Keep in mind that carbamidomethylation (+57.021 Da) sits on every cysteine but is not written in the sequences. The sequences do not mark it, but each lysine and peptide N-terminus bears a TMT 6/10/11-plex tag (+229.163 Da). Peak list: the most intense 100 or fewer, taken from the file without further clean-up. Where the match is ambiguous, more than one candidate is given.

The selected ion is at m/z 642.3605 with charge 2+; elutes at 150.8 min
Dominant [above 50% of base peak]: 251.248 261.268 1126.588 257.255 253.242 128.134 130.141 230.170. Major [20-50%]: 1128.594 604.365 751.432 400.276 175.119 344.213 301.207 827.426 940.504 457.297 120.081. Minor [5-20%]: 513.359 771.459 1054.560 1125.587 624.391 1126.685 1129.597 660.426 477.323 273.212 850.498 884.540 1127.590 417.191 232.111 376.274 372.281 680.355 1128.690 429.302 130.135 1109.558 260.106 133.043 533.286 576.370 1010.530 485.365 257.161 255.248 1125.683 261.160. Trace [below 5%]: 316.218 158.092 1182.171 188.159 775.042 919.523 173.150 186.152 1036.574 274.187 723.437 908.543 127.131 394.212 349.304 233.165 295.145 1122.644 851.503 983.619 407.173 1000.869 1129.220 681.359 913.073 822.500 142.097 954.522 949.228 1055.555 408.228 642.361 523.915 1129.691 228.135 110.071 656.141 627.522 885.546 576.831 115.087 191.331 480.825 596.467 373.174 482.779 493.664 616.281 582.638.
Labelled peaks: 175.12: y1 | 274.19: y2 | 533.29: y4 | 680.36: y5 | 827.43: y6 | 940.50: y7 | 344.21: b1 | 457.30: b2 | 604.37: b3 | 751.43: b4 | 850.50: b5 | 1010.53: b6 | 158.09: y1-17 | 257.16: y2-17 | 417.19: y3-17 | 316.22: a1 | 429.30: a2 | 576.37: a3 | 723.44: a4 | 642.36: precursor^2 | 394.21: internal-FFV | 407.17: internal-FVC | 408.23: internal-IFF | 120.08: imm. F | 133.04: imm. C(cam) | 230.17: cleaved tag | 127.13: reporter | 128.13: reporter | 130.14: reporter | 130.14: reporter | 681.36: y5 isotope | 851.50: b5 isotope
What it could be: {"NIFFVCVR": "high"}
Mods: only the fixed ones
Molecular formula: C57[13C]4H95N14[15N]O13S
Calculated mass: 1282.7059 Da
Bonds covered: 7 of 7
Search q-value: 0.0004
Protein's organism: Mytilus galloprovincialis
Order taken from the database: none

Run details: The material is from Mytilus galloprovincialis. The sample: run type: fraction series; material: gills; mixed conditions: control, solvent control (acetone) and TDCPP 10 µg/L at 7 and 28 days; extract: high pH reversed-phase peptide fraction; fraction: fraction 8. Digestion was done with trypsin. The instrument in this experiment was LTQ Orbitrap Elite.